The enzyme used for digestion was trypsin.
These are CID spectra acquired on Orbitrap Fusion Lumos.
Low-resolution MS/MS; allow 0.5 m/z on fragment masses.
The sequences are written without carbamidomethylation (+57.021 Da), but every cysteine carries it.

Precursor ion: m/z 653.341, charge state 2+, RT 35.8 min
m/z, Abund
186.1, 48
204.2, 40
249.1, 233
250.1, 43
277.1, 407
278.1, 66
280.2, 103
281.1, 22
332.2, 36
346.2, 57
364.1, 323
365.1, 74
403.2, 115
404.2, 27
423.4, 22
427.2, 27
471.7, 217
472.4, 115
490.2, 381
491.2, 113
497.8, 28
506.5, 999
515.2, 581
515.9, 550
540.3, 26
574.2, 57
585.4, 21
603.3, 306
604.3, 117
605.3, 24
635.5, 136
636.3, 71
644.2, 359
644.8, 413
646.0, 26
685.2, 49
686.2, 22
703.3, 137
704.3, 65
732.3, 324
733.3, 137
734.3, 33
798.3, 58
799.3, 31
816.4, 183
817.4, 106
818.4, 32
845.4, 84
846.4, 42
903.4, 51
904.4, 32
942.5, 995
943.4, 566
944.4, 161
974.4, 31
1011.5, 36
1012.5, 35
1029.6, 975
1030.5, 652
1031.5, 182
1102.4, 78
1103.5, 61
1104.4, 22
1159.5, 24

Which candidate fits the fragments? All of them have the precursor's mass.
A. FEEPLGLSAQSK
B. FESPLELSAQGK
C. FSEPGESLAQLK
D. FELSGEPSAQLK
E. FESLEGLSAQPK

It is B, FESPLELSAQGK. Matching b and y ions: 6 for A, 21 for B, 7 for C, 4 for D and 7 for E.

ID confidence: 99%
Fragment ions:
m/z 186.1: y2-H2O
m/z 204.2: y2
m/z 249.1: a2
m/z 277.1: b2
m/z 332.2: y3
m/z 346.2: b3-H2O
m/z 364.1: b3
m/z 365.1: b3 iso1
m/z 403.2: y4
m/z 404.2: y4 iso1
m/z 423.4: y8²⁺
m/z 471.7: y9²⁺
m/z 490.2: y5
m/z 491.2: y5 iso1
m/z 515.2: y10²⁺
m/z 574.2: b5
m/z 585.4: y6-H2O
m/z 603.3: y6
m/z 604.3: y6 iso1
m/z 644.2: parent-H2O²⁺
m/z 685.2: b6-H2O
m/z 686.2: b6-H2O iso1
m/z 703.3: b6
m/z 704.3: b6 iso1
m/z 732.3: y7
m/z 733.3: y7 iso1
m/z 798.3: b7-H2O
m/z 799.3: b7-H2O iso1
m/z 816.4: b7
m/z 817.4: b7 iso1
m/z 845.4: y8
m/z 846.4: y8 iso1
m/z 903.4: b8
m/z 904.4: b8 iso1
m/z 942.5: y9
m/z 943.4: y9 iso1
m/z 974.4: b9
m/z 1011.5: y10-H2O
m/z 1029.6: y10
m/z 1030.5: y10 iso1
m/z 1102.4: b10
m/z 1103.5: b10 iso1
m/z 1159.5: b11